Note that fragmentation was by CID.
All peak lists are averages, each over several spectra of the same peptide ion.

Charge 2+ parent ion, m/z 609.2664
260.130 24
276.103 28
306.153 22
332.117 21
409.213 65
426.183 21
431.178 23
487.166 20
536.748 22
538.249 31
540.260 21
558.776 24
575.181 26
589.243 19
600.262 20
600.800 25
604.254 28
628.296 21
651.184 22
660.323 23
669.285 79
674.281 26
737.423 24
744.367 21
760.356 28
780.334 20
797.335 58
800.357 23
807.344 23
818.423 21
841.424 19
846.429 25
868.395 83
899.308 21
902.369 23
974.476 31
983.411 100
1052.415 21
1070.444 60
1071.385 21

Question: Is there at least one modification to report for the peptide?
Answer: No, none.

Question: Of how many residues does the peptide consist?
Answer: 10 residues.

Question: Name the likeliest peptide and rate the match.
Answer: FSDAQMESFR [firm]

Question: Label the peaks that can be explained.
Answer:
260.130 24 ?
276.103 28 ?
306.153 22 ?
332.117 21 b3-H2O
409.213 65 y3
426.183 21 y7-NH3²⁺
431.178 23 ?
487.166 20 ?
536.748 22 ?
538.249 31 y4
540.260 21 ?
558.776 24 ?
575.181 26 ?
589.243 19 ?
600.262 20 prec-H2O²⁺
600.800 25 ?
604.254 28 ?
628.296 21 ?
651.184 22 ?
660.323 23 ?
669.285 79 y5
674.281 26 ?
737.423 24 ?
744.367 21 ?
760.356 28 ?
780.334 20 y6-NH3
797.335 58 y6
800.357 23 ?
807.344 23 ?
818.423 21 ?
841.424 19 ?
846.429 25 ?
868.395 83 y7
899.308 21 ?
902.369 23 ?
974.476 31 ?
983.411 100 y8
1052.415 21 y9-H2O
1070.444 60 y9
1071.385 21 ?

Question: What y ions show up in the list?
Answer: y3, y4, y5, y6, y7, y8 and y9.

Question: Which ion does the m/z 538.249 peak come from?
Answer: m/z 538.249 is assigned as y4, that is, the last 4 residues (ESFR), charge 1+.

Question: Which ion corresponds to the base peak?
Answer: Ion y8 is the peak at m/z 983.411: the last 8 residues (DAQMESFR), charge 1+.